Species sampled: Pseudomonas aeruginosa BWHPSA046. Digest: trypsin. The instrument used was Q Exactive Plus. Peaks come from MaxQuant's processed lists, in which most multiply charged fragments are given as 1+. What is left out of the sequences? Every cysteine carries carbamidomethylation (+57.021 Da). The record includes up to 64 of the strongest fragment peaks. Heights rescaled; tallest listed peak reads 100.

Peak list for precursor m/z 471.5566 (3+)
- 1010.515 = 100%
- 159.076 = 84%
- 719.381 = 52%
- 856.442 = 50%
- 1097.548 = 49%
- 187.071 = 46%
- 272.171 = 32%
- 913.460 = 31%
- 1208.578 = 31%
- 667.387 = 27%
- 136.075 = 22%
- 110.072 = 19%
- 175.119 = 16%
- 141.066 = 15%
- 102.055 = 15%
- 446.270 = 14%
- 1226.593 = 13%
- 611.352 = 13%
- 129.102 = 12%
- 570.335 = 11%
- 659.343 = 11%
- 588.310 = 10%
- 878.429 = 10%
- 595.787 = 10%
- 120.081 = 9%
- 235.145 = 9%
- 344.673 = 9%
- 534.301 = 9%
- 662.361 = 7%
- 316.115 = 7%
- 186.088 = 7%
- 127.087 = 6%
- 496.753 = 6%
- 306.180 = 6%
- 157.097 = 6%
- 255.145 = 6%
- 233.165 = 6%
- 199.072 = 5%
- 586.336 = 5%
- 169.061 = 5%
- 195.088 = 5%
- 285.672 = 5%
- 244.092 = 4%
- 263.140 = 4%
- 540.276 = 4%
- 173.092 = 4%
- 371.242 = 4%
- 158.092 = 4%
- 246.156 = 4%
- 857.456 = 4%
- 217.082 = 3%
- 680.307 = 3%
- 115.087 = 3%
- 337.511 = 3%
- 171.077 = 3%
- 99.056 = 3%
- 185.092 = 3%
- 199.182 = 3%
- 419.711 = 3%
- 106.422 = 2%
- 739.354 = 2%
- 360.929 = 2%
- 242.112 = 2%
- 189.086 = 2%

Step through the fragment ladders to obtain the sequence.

For precursor m/z 471.5566 and charge 3+: neutral mass 1411.648 Da.

For the y series, read from the C-terminus and start from water plus a proton (19.018):
y1 175.119: +156.101 = R
y2 272.171: +97.052 = P
y3 371.242: +99.071 = V
y4 534.301: +163.059 = Y
y5 662.361: +128.060 = Q
y6 719.381: +57.020 = G
y7 856.442: +137.061 = H
y8 913.460: +57.018 = G
y9 1010.515: +97.055 = P
y10 1097.548: +87.033 = S
y11 1226.593: +129.045 = E
Going from the last y ion to the whole peptide (MH+): 186.06 = perhaps W, or A + D, or E + G (order unknown)

b ladder from the N-terminus, baseline proton = 1.007:
b? 187.071: +186.064 = perhaps W, or A + D, or E + G (order unknown)
b? 316.115: +129.044 = E

These steps get as far as <gap 186.064>ESPGHGQYVPR, leaving the gaps open.

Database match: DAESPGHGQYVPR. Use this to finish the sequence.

186.064 Da is DA, whose residues add up to 186.064.
The whole peptide comes to 1411.648 Da, against 1411.648 measured.

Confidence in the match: 99%
Fragment matches:
| m/z | ion |
|---|---|
| 102.055 | imm(E) |
| 110.072 | imm(H) |
| 136.075 | imm(Y) |
| 157.097 | internal-SP-28 |
| 158.092 | y1-17 |
| 159.076 | a2 |
| 169.061 | b2-18 |
| 175.119 | y1 |
| 185.092 | internal-SP |
| 186.088 | internal-GQ |
| 187.071 | b2 |
| 189.086 | internal-ES-28 |
| 195.088 | internal-GH |
| 199.072 | internal-ES-18 |
| 217.082 | internal-ES |
| 235.145 | internal-YV-28 |
| 242.112 | internal-SPG |
| 255.145 | y2-17 |
| 263.140 | internal-YV |
| 272.171 | y2 |
| 316.115 | b3 |
| 371.242 | y3 |
| 534.301 | y4 |
| 540.276 | y10-18(2+) |
| 662.361 | y5 |
| 719.381 | y6 |
| 856.442 | y7 |
| 913.460 | y8 |
| 1010.515 | y9 |
| 1097.548 | y10 |
| 1208.578 | y11-18 |
| 1226.593 | y11 |